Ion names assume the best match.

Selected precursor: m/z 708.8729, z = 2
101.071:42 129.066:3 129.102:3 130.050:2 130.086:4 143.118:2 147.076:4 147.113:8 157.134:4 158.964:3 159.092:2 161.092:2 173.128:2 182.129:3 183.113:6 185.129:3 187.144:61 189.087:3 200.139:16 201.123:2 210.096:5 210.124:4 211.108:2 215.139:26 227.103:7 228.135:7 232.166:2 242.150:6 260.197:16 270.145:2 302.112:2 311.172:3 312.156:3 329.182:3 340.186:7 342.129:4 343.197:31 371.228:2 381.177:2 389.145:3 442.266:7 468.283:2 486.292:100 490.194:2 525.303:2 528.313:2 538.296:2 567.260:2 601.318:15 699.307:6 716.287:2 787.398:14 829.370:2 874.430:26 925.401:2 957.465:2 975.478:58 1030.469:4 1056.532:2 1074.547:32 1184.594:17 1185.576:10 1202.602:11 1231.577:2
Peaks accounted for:
ion	m/z
y1 +K	147.113
y2 +I	260.197
y4 +PE	486.292
y5 +D	601.318
y6 +W	787.398
y7 +S	874.430
y8 +T	975.478
y9 +V	1074.547
y10 +Q	1202.602
b2 +TL	215.139
b3 +Q	343.197
b4 +V	442.266
y1-H2O	129.102
y1-NH3	130.086
y3-H2O	371.228
y4-H2O	468.283
y8-H2O	957.465
y9-H2O	1056.532
y10-H2O	1184.594
y10-NH3	1185.576
b5-H2O	525.303
a2	187.144
internal TS-CO	161.092
internal VT-CO	173.128
internal VT-H2O	183.113
internal TS	189.087
internal QV-CO	200.139
internal VT	201.123
internal PE	227.103
internal QV	228.135
internal LQ	242.150
internal WD	302.112
internal QVT-H2O	311.172
internal QVT	329.182
internal PEI	340.186
internal DPE	342.129
internal SWD	389.145
internal TSWD	490.194
imm. Q	101.071
imm. W	159.092
Suggested sequence: TLQVTSWDPEIK [0.99]
Calculated monoisotopic mass: 1415.7296 Da
Matched intensity: 89%
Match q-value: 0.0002
Order not shown by the fragments: T1-L2, P9-E10

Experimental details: Species sampled: Candidatus Nitrosocaldus cavascurensis. Sample conditions: material: cell membrane fraction; medium: freshwater medium with 1 mM ammonium chloride and 1 mM pyruvate; setting: bioreactor batch culture at 68 °C, pH 7.0; extract: n-dodecyl-beta-D-maltoside solubilized membrane proteins, blue-native PAGE gel bands. Proteins were subjected to digestion with trypsin. Acquisition was done on Q Exactive HF. Fragments with a clear isotope pattern were recalculated as singly charged ions.